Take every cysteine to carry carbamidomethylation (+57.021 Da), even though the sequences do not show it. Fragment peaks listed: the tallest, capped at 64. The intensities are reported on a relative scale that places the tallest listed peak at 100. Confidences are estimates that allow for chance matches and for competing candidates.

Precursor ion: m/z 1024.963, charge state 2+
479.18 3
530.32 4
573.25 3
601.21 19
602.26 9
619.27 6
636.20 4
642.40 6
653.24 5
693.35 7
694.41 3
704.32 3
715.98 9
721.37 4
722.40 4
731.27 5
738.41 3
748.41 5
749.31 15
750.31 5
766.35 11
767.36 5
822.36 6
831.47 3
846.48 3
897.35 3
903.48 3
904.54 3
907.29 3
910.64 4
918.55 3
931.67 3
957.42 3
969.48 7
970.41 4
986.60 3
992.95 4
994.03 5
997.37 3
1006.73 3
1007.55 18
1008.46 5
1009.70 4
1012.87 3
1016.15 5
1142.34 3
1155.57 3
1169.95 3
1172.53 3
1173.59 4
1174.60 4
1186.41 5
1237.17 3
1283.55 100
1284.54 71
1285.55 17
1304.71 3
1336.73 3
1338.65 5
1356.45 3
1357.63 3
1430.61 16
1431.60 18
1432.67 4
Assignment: EIDNFFPGCFEYQNIR (0.99)
Calculated mass: 2047.9098 Da | Matched intensity: 64% | Cleavages seen: 7 of 15 | Order taken from the database: E1-F5, G8-C9, Q13-R16
Peak labels:
* 530.32 = y4
* 601.21 = b5-H2O
* 619.27 = b5
* 693.35 = y5
* 694.41 = y5 isotope
* 715.98 = y11^2
* 738.41 = a6
* 748.41 = b6-H2O
* 749.31 = b6-NH3
* 750.31 = b6-NH3 isotope
* 766.35 = b6
* 767.36 = b6 isotope
* 822.36 = y6
* 969.48 = y7
* 970.41 = y7 isotope
* 1186.41 = y9
* 1283.55 = y10
* 1284.54 = y10 isotope
* 1356.45 = b11
* 1357.63 = b11 isotope
* 1430.61 = y11
* 1431.60 = y11 isotope

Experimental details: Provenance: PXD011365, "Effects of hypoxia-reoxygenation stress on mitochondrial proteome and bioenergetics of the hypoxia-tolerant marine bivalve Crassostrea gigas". This sample is of Magallana gigas origin. Sample details: material: gill mitochondria; extract: phosphoprotein-enriched mitochondrial proteins. Digestion: trypsin. Low-resolution MS/MS; allow 0.5 m/z on fragment masses.